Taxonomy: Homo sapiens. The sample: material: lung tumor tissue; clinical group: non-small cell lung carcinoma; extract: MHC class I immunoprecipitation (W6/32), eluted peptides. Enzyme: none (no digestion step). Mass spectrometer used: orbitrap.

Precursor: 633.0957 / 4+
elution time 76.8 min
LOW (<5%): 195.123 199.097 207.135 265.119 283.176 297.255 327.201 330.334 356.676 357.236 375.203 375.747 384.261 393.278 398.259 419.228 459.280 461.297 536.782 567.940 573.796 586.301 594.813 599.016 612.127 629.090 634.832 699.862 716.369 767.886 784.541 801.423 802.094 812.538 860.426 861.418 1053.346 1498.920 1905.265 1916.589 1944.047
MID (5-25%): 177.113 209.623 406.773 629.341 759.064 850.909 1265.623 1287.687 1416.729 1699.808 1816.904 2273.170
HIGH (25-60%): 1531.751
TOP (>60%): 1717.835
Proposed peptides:
- KKKTNLVWDEVSGQWRRRWG 90%
Modified residues: none | Chemical formula: C114H177N37O29 | Precursor mass error: +0.9 ppm | Bonds covered: 7 of 19 | Taxon: Homo sapiens | Measured neutral mass: 2528.354 Da
Peak identities: 327.201 = NLV internal | 357.236 = b6^2+ | 398.259 = b7-17^2+ | 406.773 = b7^2+ | 586.301 = y9-17^2+ | 594.813 = y9^2+ | 699.862 = y11-18^2+ | 784.541 = a7 | 812.538 = b7 | 850.909 = y13-17^2+ | 1287.687 = y10 | 1416.729 = y11 | 1531.751 = y12 | 1717.835 = y13 | 1816.904 = y14 | 2273.170 = y18